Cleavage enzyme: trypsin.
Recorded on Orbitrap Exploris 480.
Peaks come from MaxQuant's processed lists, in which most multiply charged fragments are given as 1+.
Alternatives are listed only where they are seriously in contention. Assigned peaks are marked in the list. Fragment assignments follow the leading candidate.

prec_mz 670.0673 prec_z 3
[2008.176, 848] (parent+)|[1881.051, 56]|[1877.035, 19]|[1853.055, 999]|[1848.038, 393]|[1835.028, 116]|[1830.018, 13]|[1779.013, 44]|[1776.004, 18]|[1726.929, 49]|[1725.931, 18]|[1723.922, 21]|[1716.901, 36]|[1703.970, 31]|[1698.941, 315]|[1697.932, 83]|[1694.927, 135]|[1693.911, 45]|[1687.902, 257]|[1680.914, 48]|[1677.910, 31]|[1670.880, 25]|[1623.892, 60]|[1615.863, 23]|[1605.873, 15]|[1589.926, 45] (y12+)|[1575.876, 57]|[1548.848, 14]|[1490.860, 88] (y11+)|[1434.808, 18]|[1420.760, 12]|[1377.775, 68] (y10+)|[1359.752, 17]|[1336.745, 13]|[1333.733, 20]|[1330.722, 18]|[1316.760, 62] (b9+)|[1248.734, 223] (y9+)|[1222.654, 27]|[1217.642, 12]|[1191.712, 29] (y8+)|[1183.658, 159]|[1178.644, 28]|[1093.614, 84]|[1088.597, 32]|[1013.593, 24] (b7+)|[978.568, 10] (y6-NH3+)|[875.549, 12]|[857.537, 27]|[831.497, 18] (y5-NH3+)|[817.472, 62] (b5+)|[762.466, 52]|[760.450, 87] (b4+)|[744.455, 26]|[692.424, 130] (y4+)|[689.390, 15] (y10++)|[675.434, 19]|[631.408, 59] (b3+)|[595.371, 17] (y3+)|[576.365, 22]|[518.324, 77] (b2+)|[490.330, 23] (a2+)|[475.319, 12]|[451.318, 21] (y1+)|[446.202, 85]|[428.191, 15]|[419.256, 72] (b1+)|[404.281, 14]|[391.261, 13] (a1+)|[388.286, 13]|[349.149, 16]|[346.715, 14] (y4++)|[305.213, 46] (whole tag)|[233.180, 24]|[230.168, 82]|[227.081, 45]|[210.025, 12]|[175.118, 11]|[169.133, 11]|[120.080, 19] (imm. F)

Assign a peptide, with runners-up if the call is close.
(tmtpro)-NVIEGPVFRPGSK(tmtpro) 99%

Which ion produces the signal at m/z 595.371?
It is y3+ at m/z 595.371: the last 3 residues (GSK), charge 1+.

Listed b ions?
b1, b2, b3, b4, b5, b7 and b9.